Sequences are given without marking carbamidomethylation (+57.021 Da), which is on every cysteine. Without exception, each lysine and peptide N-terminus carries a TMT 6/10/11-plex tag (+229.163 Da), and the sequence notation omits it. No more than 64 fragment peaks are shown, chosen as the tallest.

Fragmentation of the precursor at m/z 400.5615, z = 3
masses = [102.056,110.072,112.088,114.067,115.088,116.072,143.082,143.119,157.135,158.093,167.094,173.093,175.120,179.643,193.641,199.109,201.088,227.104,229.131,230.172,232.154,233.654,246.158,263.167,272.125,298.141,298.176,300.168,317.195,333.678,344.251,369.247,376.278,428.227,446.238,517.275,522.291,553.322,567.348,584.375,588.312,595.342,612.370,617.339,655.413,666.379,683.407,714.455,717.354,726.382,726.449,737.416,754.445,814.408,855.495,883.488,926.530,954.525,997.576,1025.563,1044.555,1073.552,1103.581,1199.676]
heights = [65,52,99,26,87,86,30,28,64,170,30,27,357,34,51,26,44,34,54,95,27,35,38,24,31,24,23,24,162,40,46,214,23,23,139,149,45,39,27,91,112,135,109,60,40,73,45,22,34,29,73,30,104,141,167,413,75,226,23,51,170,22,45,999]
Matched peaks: 102.056 (immonium E); 112.088 (immonium R-NH3); 115.088 (int AA-CO); 143.082 (int AA); 158.093 (y1-NH3); 173.093 (int EA-CO); 175.120 (y1); 193.641 (b1^2); 199.109 (int PE-CO); 201.088 (int EA); 227.104 (int PE); 229.131 (y2-NH3); 230.172 (intact tag); 233.654 (b2-NH3^2); 246.158 (y2); 272.125 (int EAA); 298.141 (int PEA); 298.176 (b3-NH3^2); 300.168 (y3-NH3); 317.195 (y3); 428.227 (y4-H2O); 446.238 (y4); 517.275 (y5); 584.375 (a3); 588.312 (y6); 595.342 (b3-NH3); 612.370 (b3); 655.413 (a4); 666.379 (b4-NH3); 683.407 (b4); 717.354 (y7); 726.449 (a5); 737.416 (b5-NH3); 754.445 (b5); 814.408 (y8); 855.495 (a6); 883.488 (b6); 926.530 (a7); 954.525 (b7); 1025.563 (b8); 1199.676 (parent)
Possible sequences: {"RPEAAEAAR": "99%"}
Monoisotopic mass: 1198.6621 Da
Error: +0.5 ppm
Cleavages seen: 8 of 8
Residues whose order the peaks leave open: none

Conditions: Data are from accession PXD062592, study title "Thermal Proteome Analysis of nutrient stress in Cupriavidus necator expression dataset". The material is from Cupriavidus necator H16. Conditions of this sample: strain: H16; material: cells. Protein digestion was performed with trypsin. MS instrument: Q Exactive. Note that fragments of known charge are reported as if singly charged.